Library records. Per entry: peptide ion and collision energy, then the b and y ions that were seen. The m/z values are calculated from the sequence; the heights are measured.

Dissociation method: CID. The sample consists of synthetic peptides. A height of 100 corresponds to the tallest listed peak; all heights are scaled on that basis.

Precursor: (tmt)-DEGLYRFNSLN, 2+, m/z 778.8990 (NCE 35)
345.197 51 b1
447.220 4 y4
474.240 30 b2
482.258 14 b6++
531.261 5 b3
542.283 4 y9++
555.793 5 b7++
612.814 9 b8++
644.345 25 b4
656.330 58 b9++
712.872 100 b10++
750.389 5 y6
807.409 16 b5
913.453 7 y7
963.510 5 b6
1026.537 4 y8
1083.558 23 y9
1212.601 26 y10
1311.653 5 b9

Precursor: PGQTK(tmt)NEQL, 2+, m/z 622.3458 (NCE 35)
260.160 7 y2
283.140 15 b3
371.226 5 b5++
384.188 4 b4
389.203 2 y3
428.248 14 b6++
430.756 1 y5++
481.279 2 y6++
492.769 29 b7++
503.246 6 y4
545.309 18 y7++
556.799 100 b8++
573.819 13 y8++
741.446 30 b5
855.489 14 b6
860.504 16 y5
961.552 21 y6
984.531 30 b7
1089.610 4 y7
1146.632 3 y8

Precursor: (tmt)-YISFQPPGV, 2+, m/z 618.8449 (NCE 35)
272.160 7 y3
369.213 93 y4
497.272 3 y5
506.318 2 b2
740.418 5 b4
868.477 100 b5
965.529 2 b6

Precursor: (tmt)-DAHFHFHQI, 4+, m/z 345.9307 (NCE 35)
132.102 4 y1
260.160 4 y2
272.648 5 y4++
277.150 4 b3++
279.812 14 b5+++
322.496 8 y7+++
328.835 5 b6+++
345.197 1 b1
374.521 23 b7+++
397.219 2 y3
414.711 7 y6++
416.234 4 b2
417.207 100 b8+++
419.214 7 b5++
483.241 5 y7++
492.748 5 b6++
544.288 4 y4
553.293 1 b3
561.278 22 b7++

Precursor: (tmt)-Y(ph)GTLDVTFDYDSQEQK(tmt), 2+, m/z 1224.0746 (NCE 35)
376.276 14 y1
473.200 13 b1
504.334 19 y2
530.221 2 b2
631.269 4 b3
633.377 9 y3
744.353 8 b4
745.354 3 y10++
761.435 10 y4
848.468 100 y5
859.380 98 b5
908.944 2 y13++
958.448 26 b6
959.468 13 y14++
963.494 22 y6
987.978 2 y15++
1059.496 4 b7
1126.558 91 y7
1206.565 50 b8
1241.585 26 y8
1321.591 64 b9
1388.653 17 y9
1484.655 6 b10
1489.701 23 y10
1588.769 44 y11
1599.682 53 b11
1686.714 5 b12
1703.796 9 y12
1814.772 2 b13
1816.880 4 y13
1917.928 2 y14
1943.815 8 b14
1974.949 5 y15

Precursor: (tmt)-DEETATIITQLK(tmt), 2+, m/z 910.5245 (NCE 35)
345.197 27 b1
376.276 56 y1
472.821 1 y6++
474.240 29 b2
489.360 39 y2
603.282 49 b3
617.418 27 y3
673.908 57 y10++
704.330 34 b4
718.466 89 y4
738.430 1 y11++
775.367 45 b5
831.550 100 y5
876.415 63 b6
944.634 37 y6
989.499 52 b7
1045.682 48 y7
1102.583 62 b8
1116.719 32 y8
1203.631 13 b9
1217.767 36 y9
1331.689 15 b10
1346.809 19 y10
1444.773 21 b11
1475.852 15 y11

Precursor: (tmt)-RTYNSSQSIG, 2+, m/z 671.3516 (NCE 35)
386.271 3 b1
426.232 1 b5++
469.748 3 b6++
533.778 29 b7++
577.294 100 b8++
633.836 33 b9++
650.382 9 b3
764.425 3 b4
851.457 1 b5
938.489 3 b6
1066.548 9 b7
1153.580 7 b8

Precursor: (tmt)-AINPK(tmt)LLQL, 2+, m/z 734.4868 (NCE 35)
414.291 3 b2
470.823 1 y6++
491.826 16 b5++
527.845 3 y7++
528.334 55 b3
548.368 29 b6++
604.910 48 b7++
625.387 2 b4
668.939 81 b8++
843.586 2 y5
940.639 100 y6
982.645 2 b5
1054.682 6 y7
1095.729 3 b6
1208.813 3 b7

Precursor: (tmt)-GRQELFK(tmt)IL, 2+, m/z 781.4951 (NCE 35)
443.293 5 b2
560.352 2 y7++
571.351 3 b3
602.444 19 y3
638.403 6 y8++
659.406 100 b7++
700.394 17 b4
715.948 96 b8++
749.512 7 y4
813.478 4 b5
862.596 18 y5
960.546 5 b6
991.639 3 y6
1119.698 8 y7

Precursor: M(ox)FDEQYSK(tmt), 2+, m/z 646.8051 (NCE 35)
295.111 15 b2
376.276 34 y1
377.718 1 y4++
410.138 15 b3
463.308 100 y2
499.753 2 y6++
539.181 24 b4
573.287 3 y7++
626.371 86 y3
667.239 26 b5
754.430 34 y4
830.303 33 b6
883.472 21 y5
917.335 11 b7
998.499 23 y6
1145.568 1 y7

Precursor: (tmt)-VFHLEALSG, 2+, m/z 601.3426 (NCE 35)
363.729 3 b4++
428.250 20 b5++
463.768 100 b6++
476.307 2 b2
520.311 39 b7++
563.827 16 b8++
613.366 5 b3
726.378 4 y7
855.493 4 b5
926.530 2 b6

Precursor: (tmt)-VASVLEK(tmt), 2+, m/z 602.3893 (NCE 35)
329.239 11 b1
376.276 24 y1
400.276 7 b2
438.274 100 y6++
487.308 8 b3
505.318 9 y2
586.376 9 b4
618.402 11 y3
699.460 11 b5
717.471 6 y4
804.503 12 y5
828.503 11 b6
875.540 23 y6

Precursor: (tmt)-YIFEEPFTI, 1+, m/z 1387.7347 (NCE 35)
393.234 3 b1
477.271 1 y4
506.318 11 b2
653.386 13 b3
782.429 37 b4
911.471 100 b5
995.508 1 y8
1008.524 5 b6
1155.592 16 b7
1256.640 20 b8